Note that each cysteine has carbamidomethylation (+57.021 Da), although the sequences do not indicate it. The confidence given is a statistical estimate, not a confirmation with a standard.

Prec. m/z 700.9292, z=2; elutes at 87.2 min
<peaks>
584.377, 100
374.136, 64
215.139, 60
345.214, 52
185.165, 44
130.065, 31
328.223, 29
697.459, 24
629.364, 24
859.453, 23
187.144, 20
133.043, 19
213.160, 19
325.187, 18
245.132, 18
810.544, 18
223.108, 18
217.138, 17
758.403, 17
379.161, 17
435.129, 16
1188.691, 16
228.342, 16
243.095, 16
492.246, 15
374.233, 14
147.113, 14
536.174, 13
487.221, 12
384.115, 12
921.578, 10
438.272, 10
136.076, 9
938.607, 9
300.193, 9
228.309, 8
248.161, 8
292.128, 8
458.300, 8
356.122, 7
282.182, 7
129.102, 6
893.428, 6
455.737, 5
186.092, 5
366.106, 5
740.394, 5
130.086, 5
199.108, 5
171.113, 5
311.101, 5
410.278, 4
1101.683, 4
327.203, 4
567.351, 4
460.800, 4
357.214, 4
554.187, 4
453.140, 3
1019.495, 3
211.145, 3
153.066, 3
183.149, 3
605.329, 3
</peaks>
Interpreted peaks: y1 at 147.113 | y3 at 374.233 | y5 at 584.377 | y6 at 697.459 | y7 at 810.544 | y8 at 938.607 | y9 at 1101.683 | y10 at 1188.691 | b2 at 213.160 | b3 at 300.193 | y1-H2O at 129.102 | y1-NH3 at 130.086 | y3-NH3 at 357.214 | y5-NH3 at 567.351 | y8-NH3 at 921.578 | b3-H2O at 282.182 | a2 at 185.165 | int. PIN at 325.187 | int. SYQ at 379.161 | int. IPIN at 438.272 | int. SYQL at 492.246 | immonium Y at 136.076
Peptide candidates:
#1 LVSYQLIPINLK: 0.99
Modified residues: none
Elemental formula: C67H113N15O17
Theoretical neutral mass: 1399.8439 Da
Explained intensity: 39%
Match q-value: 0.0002
Taxon: Kingella kingae
Measured neutral mass: 1399.844 Da
Order taken from the database: L1-V2, P8-I9, N10-L11

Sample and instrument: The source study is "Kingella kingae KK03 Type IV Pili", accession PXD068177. The specimen is from Kingella kingae PYKK081. Peptides were generated by digestion with trypsin. The instrument in this experiment was Orbitrap Exploris 480.